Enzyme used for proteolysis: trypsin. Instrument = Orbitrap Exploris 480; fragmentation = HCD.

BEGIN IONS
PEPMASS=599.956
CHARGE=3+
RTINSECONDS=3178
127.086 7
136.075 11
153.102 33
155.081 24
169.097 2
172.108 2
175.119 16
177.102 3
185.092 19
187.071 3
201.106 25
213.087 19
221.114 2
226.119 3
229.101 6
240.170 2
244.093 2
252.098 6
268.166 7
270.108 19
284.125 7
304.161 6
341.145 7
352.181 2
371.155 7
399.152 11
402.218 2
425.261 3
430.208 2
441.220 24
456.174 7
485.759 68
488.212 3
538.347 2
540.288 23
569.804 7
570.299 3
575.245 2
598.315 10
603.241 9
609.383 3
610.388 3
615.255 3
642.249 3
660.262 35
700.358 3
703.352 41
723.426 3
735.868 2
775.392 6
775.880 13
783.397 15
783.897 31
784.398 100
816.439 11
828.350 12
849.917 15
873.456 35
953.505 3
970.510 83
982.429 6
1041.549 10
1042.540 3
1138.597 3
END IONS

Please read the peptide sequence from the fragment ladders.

Precursor at m/z 599.956 and 3+, hence neutral mass 1796.846 Da.

y series | from C-terminus | start H2O + H+ (19.018):
y1 175.119: +156.101 = R
y2 304.161: +129.042 = E
y3 441.220: +137.059 = H
y4 540.288: +99.068 = V
y5 703.352: +163.064 = Y
y6 816.439: +113.087 = L/I
y7 873.456: +57.017 = G
y8 970.510: +97.054 = P
y9 1041.549: +71.039 = A
y10 1138.597: +97.048 = P
Interval from the last y ion to the full peptide (MH+): 659.26 = a gap (residues unknown)

b ladder as read from the N-terminus, with a proton (1.007) as the base:
b2 213.087: +212.080 = possibly D + P (order not shown)
b3 270.108: +57.021 = G
b4 399.152: +129.044 = E
b5 456.174: +57.022 = G
b6 603.241: +147.067 = F
b7 660.262: +57.021 = G
b9 828.350: +168.088 = possibly A + P (order not shown)
b11 982.429: +154.079 = possibly G + P (order not shown)

The steps fix [gap 212.080]GEGFGPAPGLYVHER, where a mass stands for residues that they leave open. L stands for leucine or isoleucine, which have the same mass.

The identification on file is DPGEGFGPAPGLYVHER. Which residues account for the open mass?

DP weighs 212.080, for the gap of 212.080.
Whole peptide: calculated 1796.848 Da, measured 1796.846.

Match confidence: secure
What each peak is:
  127.086 PG-CO internal
  136.075 Y immonium
  155.081 PG internal
  169.097 PA internal
  175.119 y1+
  185.092 a2+
  187.071 GE internal
  213.087 b2+
  221.114 y3++
  226.119 GPA internal
  244.093 GEG internal
  252.098 b3-H2O+
  268.166 PGL internal
  270.108 b3+
  284.125 PGE internal
  304.161 y2+
  341.145 PGEG internal
  352.181 y5++
  371.155 a4+
  399.152 b4+
  441.220 y3+
  456.174 b5+
  485.759 y8++
  488.212 PGEGF internal
  540.288 y4+
  569.804 y10++
  575.245 a6+
  598.315 y11++
  603.241 b6+
  642.249 b7-H2O+
  660.262 b7+
  700.358 y13++
  703.352 y5+
  816.439 y6+
  828.350 b9+
  873.456 y7+
  970.510 y8+
  982.429 b11+
  1041.549 y9+
  1138.597 y10+